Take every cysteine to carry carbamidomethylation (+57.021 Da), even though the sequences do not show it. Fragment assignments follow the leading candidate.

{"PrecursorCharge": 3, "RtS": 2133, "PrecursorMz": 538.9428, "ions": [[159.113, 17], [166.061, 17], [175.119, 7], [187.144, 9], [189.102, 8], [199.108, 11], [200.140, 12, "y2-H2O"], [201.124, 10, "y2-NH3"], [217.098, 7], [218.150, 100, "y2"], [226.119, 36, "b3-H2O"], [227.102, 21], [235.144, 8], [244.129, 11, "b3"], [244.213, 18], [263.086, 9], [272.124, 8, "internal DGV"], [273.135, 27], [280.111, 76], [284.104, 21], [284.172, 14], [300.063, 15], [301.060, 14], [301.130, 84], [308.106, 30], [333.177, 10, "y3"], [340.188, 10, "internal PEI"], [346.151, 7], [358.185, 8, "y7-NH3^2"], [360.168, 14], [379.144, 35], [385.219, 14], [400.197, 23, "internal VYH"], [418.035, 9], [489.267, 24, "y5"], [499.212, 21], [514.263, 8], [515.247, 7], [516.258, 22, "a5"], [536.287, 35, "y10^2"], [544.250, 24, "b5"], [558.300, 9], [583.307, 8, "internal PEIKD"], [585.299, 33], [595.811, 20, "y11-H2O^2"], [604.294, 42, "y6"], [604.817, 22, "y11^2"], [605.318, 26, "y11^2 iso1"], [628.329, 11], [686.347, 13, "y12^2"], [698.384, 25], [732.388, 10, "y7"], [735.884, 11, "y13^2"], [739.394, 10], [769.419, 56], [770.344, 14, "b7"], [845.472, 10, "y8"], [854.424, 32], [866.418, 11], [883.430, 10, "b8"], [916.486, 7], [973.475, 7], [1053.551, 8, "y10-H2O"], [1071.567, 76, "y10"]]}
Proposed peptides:
#1 GSVYHPEIKDGVDAK (0.99)
Chemical formula: C71H111N19O24
Calculated mass: 1613.8049 Da
Explained intensity: 45%
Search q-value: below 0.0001
From protein: Filamin 2, putative (EHI_104630, C4LZ72)
Location: 552-566
Protein's organism: Entamoeba histolytica
Further peaks fit a co-eluting peptide: CFAIAETHK (2+), giving 284.172: y2, 308.106: b2, 379.144: b3, 385.219: y3, 514.263: y4, 585.299: y5, 698.384: y6, 769.419: y7, 916.486: y8

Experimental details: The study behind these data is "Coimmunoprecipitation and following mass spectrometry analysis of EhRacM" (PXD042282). The biological source of the sample is Entamoeba histolytica HM-1:IMSS. Sample details: strain: HM-1:IMSS; material: trophozoites; genotype: HA-EhRacM overexpression; treatment: DSP crosslinking; medium: BIS medium; extract: anti-HA co-immunoprecipitation eluate. Proteolysis was carried out with trypsin. Recorded on Orbitrap Fusion Lumos.